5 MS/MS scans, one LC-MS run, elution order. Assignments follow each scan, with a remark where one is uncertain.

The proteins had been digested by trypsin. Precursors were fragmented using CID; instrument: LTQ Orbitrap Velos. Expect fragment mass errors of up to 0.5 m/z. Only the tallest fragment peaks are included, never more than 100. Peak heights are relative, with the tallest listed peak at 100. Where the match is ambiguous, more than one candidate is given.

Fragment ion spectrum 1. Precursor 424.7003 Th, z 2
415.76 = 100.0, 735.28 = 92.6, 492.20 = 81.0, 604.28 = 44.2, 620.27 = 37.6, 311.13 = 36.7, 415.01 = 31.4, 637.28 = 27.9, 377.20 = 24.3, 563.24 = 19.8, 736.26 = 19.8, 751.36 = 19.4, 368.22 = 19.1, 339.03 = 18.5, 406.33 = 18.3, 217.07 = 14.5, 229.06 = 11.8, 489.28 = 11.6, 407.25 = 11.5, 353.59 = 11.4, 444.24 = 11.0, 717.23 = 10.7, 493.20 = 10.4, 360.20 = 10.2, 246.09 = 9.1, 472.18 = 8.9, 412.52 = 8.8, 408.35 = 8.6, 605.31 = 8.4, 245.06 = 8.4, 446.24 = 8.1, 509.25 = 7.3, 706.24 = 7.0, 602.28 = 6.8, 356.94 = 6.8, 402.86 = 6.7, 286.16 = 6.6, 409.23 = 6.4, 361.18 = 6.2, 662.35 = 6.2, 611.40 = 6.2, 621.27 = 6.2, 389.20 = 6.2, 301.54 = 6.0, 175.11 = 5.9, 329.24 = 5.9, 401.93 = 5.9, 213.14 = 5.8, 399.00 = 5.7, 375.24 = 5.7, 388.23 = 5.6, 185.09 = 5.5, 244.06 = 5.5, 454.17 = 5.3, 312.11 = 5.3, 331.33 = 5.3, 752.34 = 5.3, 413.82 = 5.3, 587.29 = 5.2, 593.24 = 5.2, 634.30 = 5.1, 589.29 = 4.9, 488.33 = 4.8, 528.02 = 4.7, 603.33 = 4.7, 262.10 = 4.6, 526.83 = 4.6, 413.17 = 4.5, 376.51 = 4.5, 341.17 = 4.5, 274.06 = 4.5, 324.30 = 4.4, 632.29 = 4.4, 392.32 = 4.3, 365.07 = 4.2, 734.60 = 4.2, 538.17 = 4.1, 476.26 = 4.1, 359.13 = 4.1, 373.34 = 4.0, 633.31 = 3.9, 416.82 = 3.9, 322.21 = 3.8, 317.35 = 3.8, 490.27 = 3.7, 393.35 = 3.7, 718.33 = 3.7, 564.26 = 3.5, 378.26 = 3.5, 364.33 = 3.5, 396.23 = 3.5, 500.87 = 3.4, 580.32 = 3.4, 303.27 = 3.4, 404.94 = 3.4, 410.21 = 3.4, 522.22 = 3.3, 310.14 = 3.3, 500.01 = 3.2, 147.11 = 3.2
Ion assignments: 175.11 -> y1 +R, 246.09 -> y2 +A, 377.20 -> y3 +M, 492.20 -> y4 +D, 563.24 -> y5 +A, 620.27 -> y6 +G, 311.13 -> y6 2+, 735.28 -> y7 +N(+0.98), 368.22 -> y7 2+, 229.06 -> b2 +LN(+0.98), 286.16 -> b3 +G, 472.18 -> b5 +AD, 602.28 -> y6-H2O, 717.23 -> y7-H2O, 454.17 -> b5-H2O, 444.24 -> a5, 415.76 -> precursor-H2O 2+, 378.26 -> y3 13C, 493.20 -> y4 13C, 564.26 -> y5 13C, 621.27 -> y6 13C, 736.26 -> y7 13C
Matches:
1) LN(+0.98)GADMAR [99%]
Intensity explained: 49%

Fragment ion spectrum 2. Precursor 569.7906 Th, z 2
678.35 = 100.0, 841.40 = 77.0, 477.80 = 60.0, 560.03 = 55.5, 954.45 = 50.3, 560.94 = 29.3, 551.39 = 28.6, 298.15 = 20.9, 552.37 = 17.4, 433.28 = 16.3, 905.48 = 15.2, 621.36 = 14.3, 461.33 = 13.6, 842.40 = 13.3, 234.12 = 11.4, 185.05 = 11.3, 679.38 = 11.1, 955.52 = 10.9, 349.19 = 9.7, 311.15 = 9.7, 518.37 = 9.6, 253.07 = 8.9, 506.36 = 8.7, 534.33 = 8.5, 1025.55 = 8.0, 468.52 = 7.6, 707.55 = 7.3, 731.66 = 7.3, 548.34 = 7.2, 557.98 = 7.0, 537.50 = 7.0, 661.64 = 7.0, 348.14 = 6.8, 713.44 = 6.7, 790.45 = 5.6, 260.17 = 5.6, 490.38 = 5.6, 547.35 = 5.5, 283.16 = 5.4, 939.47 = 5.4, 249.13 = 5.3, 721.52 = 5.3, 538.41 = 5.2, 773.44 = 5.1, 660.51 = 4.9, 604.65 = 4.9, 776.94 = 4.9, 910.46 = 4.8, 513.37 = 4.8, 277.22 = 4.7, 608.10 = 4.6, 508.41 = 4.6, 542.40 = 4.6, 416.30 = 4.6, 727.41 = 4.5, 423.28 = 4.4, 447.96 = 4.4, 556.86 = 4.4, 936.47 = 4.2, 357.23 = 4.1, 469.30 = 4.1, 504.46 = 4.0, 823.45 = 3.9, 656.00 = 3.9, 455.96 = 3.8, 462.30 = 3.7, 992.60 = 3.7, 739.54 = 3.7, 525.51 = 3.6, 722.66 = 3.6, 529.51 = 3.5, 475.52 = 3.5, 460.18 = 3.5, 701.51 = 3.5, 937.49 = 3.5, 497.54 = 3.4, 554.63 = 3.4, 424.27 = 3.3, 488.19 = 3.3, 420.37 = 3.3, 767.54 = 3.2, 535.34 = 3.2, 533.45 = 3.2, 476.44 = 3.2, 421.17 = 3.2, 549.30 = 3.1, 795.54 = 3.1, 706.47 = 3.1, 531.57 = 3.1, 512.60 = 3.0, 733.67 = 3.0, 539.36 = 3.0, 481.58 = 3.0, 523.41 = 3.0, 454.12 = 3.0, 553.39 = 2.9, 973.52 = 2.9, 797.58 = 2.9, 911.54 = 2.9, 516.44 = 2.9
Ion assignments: 234.12 -> y2 +SK, 349.19 -> y3 +N(+0.98), 420.37 -> y4 +A, 534.33 -> y5 +N, 621.36 -> y6 +S, 311.15 -> y6 2+, 678.35 -> y7 +G, 841.40 -> y8 +Y, 954.45 -> y9 +L, 477.80 -> y9 2+, 1025.55 -> y10 +A, 185.05 -> b2 +IA, 298.15 -> b3 +L, 461.33 -> b4 +Y, 518.37 -> b5 +G, 790.45 -> b8 +SNA, 905.48 -> b9 +N(+0.98), 992.60 -> b10 +S, 823.45 -> y8-H2O, 936.47 -> y9-H2O, 773.44 -> b8-NH3, 433.28 -> a4, 462.30 -> b4 13C, 535.34 -> y5 13C, 679.38 -> y7 13C, 842.40 -> y8 13C, 955.52 -> y9 13C
Matches:
1) IALYGSNAN(+0.98)SK [99%]
Intensity explained: 53%

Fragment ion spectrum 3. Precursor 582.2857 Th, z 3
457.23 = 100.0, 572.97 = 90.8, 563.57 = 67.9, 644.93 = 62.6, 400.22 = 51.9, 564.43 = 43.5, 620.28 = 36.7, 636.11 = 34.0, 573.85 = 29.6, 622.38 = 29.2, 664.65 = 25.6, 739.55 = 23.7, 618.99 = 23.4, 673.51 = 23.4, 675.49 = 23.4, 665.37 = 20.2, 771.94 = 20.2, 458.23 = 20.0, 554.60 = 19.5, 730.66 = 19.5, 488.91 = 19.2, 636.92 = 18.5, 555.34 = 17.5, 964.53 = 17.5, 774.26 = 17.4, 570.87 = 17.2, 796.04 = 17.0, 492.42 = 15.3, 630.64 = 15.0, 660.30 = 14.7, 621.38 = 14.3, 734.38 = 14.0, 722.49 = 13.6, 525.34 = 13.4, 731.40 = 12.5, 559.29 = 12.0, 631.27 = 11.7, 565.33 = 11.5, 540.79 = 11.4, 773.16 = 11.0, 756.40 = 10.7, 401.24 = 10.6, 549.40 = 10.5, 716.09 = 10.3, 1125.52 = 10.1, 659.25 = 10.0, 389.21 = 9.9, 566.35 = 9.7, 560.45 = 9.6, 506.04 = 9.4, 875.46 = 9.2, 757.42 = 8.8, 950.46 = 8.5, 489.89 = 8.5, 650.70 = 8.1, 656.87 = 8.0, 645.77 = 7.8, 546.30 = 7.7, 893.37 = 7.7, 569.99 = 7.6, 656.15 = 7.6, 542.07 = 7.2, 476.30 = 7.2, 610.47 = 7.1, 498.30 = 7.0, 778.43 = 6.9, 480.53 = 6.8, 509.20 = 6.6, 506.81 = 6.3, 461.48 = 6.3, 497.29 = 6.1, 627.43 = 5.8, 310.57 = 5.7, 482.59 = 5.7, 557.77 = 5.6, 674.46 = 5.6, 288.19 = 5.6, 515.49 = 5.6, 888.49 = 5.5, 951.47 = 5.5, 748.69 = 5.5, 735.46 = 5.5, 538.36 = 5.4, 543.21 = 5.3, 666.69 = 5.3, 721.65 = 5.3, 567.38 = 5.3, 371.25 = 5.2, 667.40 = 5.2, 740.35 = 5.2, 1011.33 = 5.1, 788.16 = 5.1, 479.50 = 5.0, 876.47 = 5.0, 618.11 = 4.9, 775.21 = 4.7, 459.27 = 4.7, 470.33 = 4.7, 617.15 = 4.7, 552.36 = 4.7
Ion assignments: 400.22 -> y4, 457.23 -> y5 +G, 620.28 -> y6 +Y, 734.38 -> y7 +N, 618.99 -> y11 2+, 675.49 -> y12 2+ +L, 739.55 -> y13 2+ +Q, 796.04 -> y14 2+ +I, 509.20 -> b5, 1011.33 -> b9, 1125.52 -> b10 +N, 644.93 -> b11 2+ +Y, 673.51 -> b12 2+ +G, 563.57 -> b10 2+ or y15 3+, 401.24 -> y4 13C, 458.23 -> y5 13C, 621.38 -> y6 13C, 735.46 -> y7 13C
Matches:
1) GPIQLSHN(+0.98)YNYGPAGR [90%]
2) GPIQLSHNYN(+0.98)YGPAGR [5%]
The doubt is over which residue is modified.
Intensity explained: 35%

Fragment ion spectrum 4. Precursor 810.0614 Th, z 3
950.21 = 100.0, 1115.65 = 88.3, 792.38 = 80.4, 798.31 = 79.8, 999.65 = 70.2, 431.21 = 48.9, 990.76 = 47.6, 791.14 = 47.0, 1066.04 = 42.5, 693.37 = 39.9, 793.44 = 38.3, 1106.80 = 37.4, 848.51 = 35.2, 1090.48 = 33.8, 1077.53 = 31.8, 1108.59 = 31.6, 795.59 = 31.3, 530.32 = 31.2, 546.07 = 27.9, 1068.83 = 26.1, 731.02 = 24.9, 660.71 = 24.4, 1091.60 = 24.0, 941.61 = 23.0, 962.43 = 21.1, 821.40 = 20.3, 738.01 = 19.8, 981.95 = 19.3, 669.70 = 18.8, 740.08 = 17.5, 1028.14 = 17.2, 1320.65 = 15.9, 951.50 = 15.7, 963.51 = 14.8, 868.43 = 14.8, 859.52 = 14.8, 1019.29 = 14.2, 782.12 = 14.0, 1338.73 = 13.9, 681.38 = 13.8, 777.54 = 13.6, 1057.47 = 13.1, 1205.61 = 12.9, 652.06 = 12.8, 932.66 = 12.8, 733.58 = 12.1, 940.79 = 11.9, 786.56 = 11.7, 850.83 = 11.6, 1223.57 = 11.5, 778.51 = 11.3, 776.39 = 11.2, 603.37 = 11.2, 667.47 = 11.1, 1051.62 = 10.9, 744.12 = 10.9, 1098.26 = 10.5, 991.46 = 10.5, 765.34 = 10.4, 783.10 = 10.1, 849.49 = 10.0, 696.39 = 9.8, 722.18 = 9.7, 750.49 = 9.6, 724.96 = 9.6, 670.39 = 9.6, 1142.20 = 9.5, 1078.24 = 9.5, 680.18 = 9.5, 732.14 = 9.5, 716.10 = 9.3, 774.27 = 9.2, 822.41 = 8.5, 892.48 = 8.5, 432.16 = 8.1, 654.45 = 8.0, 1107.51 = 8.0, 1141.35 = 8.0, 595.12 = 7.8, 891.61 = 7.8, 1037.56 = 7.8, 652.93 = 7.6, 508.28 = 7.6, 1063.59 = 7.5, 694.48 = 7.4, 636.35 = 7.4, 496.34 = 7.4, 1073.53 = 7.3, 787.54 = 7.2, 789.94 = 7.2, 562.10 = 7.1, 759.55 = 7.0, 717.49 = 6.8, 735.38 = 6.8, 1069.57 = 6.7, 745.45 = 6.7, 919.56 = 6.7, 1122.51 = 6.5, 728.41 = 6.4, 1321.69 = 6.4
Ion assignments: 431.21 -> y4, 530.32 -> y5 +V, 693.37 -> y6 +Y, 821.40 -> y7 +Q, 1051.62 -> y9 +TE, 1108.59 -> y10 +G, 1223.57 -> y11 +D, 1338.73 -> y12 +N(+0.98), 669.70 -> y12 2+, 791.14 -> y14 2+ +NQ, 1037.56 -> y18 2+, 1066.04 -> y19 2+ +G, 1115.65 -> y20 2+ +V, 735.38 -> b7, 848.51 -> b8 +L, 962.43 -> b9 +N, 1090.48 -> b10 +Q, 1205.61 -> b11 +N(+0.98), 1320.65 -> b12 +D, 740.08 -> b14 2+ +GT, 868.43 -> b16 2+ +EQ, 950.21 -> b17 2+ +Y, 999.65 -> b18 2+ +V, 1028.14 -> b19 2+ +G, 1077.53 -> b20 2+ +V, 1073.53 -> b10-NH3, 859.52 -> b16-H2O 2+, 660.71 -> b12 2+ or y12-H2O 2+, 432.16 -> y4 13C, 694.48 -> y6 13C, 822.41 -> y7 13C, 849.49 -> b8 13C, 963.51 -> b9 13C, 1091.60 -> b10 13C, 1321.69 -> b12 13C
Matches:
1) VVVGEHNLNQN(+0.98)DGTEQYVGVQK [70%]
2) VVVGEHNLN(+0.98)QNDGTEQYVGVQK [20%]
3) VVVGEHNLNQ(+0.98)NDGTEQYVGVQK [5%]
The doubt is over which residue is modified.

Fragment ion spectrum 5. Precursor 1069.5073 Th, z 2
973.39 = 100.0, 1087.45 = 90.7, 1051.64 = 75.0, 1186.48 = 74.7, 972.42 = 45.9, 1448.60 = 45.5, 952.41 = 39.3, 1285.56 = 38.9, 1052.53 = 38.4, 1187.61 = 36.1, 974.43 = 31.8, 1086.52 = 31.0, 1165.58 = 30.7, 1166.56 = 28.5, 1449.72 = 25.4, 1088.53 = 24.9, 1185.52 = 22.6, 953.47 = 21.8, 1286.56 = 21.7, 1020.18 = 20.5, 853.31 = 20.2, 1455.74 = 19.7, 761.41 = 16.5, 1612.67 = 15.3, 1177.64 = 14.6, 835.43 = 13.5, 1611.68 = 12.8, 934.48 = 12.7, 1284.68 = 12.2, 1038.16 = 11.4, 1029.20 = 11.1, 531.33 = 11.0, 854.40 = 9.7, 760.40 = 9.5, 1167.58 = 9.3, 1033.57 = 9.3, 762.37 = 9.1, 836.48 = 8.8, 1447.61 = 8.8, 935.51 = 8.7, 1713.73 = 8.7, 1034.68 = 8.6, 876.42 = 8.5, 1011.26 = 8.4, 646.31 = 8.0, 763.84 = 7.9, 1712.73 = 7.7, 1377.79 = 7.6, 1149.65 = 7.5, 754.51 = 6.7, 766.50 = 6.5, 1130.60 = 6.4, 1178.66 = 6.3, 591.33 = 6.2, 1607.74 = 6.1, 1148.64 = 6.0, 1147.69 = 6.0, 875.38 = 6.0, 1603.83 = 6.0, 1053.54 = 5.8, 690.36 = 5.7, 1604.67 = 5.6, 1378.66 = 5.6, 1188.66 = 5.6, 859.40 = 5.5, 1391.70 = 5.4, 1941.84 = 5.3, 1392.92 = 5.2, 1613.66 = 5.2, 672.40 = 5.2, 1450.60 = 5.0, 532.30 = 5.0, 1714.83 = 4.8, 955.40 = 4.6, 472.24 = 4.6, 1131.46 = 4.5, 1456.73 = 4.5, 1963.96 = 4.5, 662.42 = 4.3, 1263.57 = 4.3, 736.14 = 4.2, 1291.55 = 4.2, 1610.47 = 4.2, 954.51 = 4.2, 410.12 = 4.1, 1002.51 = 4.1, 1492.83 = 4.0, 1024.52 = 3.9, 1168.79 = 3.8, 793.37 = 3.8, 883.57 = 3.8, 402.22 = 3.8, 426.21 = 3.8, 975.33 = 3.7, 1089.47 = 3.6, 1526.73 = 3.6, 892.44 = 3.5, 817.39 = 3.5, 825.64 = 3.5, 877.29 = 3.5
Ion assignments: 402.22 -> y3 +NLR, 531.33 -> y4 +E, 646.31 -> y5 +D, 760.40 -> y6 +N, 875.38 -> y7 +D, 972.42 -> y8 +P, 1087.45 -> y9 +N(+0.98), 1186.48 -> y10 +V, 1285.56 -> y11 +V, 1448.60 -> y12 +Y, 1611.68 -> y13 +Y, 1712.73 -> y14 +T, 1941.84 -> y17 +AGT, 1020.18 -> y18 2+ +P, 426.21 -> b5, 690.36 -> b7 +TY, 853.31 -> b8 +Y, 952.41 -> b9 +V, 1051.64 -> b10 +V, 1166.56 -> b11 +N(+0.98), 1263.57 -> b12 +P, 1378.66 -> b13 +D, 1607.74 -> b15 +ND, 1963.96 -> b18 +ENL, 955.40 -> y8-NH3, 672.40 -> b7-H2O, 835.43 -> b8-H2O, 934.48 -> b9-H2O, 1033.57 -> b10-H2O, 1148.64 -> b11-H2O, 1149.65 -> b11-NH3, 662.42 -> a7, 532.30 -> y4 13C, 836.48 -> b8-H2O 13C, 854.40 -> b8 13C, 935.51 -> b9-H2O 13C, 953.47 -> b9 13C, 1052.53 -> b10 13C, 1088.53 -> y9 13C, 1167.58 -> b11 13C, 1187.61 -> y10 13C, 1286.56 -> y11 13C, 1449.72 -> y12 13C, 1612.67 -> y13 13C, 1713.73 -> y14 13C
Matches:
1) VPAGTTYYVVN(+0.98)PDNDENLR [70%]
2) VPAGTTYYVVNPDN(+0.98)DENLR [25%]
The doubt is over which residue is modified.